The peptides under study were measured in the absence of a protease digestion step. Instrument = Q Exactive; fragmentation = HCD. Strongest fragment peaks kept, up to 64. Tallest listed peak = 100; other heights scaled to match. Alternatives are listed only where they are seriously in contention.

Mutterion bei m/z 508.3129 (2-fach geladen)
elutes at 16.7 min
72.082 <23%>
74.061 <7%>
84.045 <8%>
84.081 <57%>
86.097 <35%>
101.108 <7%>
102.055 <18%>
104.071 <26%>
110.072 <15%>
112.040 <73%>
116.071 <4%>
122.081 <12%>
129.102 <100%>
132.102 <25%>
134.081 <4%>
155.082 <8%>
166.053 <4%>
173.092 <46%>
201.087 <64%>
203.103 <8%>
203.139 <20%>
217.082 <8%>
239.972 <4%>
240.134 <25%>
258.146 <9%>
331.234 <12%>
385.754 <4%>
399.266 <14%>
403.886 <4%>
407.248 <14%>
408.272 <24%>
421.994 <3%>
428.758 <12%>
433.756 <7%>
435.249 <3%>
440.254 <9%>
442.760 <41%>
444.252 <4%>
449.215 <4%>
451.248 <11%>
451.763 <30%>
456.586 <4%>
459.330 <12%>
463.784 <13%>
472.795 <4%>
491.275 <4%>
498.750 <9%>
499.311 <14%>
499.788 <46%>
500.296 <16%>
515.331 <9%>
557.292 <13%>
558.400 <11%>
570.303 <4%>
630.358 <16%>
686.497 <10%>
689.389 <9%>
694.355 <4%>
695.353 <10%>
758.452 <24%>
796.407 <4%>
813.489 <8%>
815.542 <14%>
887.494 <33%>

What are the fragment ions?
72.082 (imm. V); 84.045 (imm. E-H2O); 84.081 (imm. K-NH3); 86.097 (imm. L/I); 101.108 (imm. K); 102.055 (imm. E); 132.102 (y1+); 173.092 (a2+); 201.087 (b2+); 203.139 (y2+); 240.134 (internal EK-H2O); 258.146 (internal EK); 331.234 (y3+); 399.266 (y7-H2O++); 407.248 (b7++); 408.272 (y7++); 433.756 (b8-H2O++); 442.760 (b8++); 459.330 (y4+); 463.784 (y8-H2O++); 472.795 (y8++); 499.311 (parent-H2O++); 557.292 (b5+); 558.400 (y5+); 686.497 (y6+); 813.489 (b7+); 815.542 (y7+)

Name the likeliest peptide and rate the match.
AEEKVKKAL
Conf.: very high

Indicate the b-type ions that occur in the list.
b2, b5, b7 and b8.

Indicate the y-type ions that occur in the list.
y1, y2, y3, y4, y5, y6, y7 and y8.